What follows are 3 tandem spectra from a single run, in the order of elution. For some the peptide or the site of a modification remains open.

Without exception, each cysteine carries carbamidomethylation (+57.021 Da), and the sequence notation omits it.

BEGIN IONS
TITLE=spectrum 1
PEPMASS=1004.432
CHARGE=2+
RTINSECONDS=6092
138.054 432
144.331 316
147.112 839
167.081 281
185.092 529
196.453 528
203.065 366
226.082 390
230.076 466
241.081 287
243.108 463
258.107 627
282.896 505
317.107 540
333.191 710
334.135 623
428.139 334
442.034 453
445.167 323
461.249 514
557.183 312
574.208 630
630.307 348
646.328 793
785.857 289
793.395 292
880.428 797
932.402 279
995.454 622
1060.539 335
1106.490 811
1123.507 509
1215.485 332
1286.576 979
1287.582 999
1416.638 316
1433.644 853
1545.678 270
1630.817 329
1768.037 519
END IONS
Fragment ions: none
Top hit: unknown

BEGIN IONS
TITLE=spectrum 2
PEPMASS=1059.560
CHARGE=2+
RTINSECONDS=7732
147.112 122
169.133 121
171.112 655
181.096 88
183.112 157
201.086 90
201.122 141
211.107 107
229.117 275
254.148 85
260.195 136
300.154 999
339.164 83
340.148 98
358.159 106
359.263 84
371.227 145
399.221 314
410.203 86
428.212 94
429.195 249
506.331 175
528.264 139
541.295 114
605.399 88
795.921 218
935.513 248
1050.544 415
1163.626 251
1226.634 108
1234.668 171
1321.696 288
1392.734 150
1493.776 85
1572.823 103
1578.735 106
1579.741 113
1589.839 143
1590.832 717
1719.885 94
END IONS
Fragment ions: none
Top hit: unknown

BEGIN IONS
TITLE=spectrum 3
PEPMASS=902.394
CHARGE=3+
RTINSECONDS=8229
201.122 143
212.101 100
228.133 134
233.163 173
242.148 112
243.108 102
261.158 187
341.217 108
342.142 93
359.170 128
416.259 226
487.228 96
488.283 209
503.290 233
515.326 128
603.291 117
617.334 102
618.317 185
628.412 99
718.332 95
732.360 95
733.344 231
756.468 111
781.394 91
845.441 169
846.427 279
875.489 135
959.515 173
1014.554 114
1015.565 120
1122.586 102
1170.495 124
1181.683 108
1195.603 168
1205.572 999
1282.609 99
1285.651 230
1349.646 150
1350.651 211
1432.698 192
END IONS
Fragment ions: none
Top hit: no confident match
Several fragments fit a peptide of similar m/z: YGMQLAGYQNQVGMM[Oxidation]EEQLVQLR/3 at m/z 901.43, with y(3) (416.259), y(4) (515.326), y(5) (628.412), y(6) (756.468), y(8) (1014.554), y(11) (1349.646)

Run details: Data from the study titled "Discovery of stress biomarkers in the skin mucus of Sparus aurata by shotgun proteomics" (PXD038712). The specimen is from Sparus aurata. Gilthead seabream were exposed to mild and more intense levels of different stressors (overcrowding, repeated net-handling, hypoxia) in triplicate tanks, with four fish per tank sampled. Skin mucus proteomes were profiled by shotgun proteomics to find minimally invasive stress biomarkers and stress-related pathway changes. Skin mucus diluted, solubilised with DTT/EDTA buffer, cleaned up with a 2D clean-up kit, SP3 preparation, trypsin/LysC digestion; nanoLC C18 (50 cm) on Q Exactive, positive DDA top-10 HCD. Conditions of this sample: material: skin mucus; treatment: hypoxia. Enzyme used for proteolysis: trypsin. Spectrometer: Q Exactive.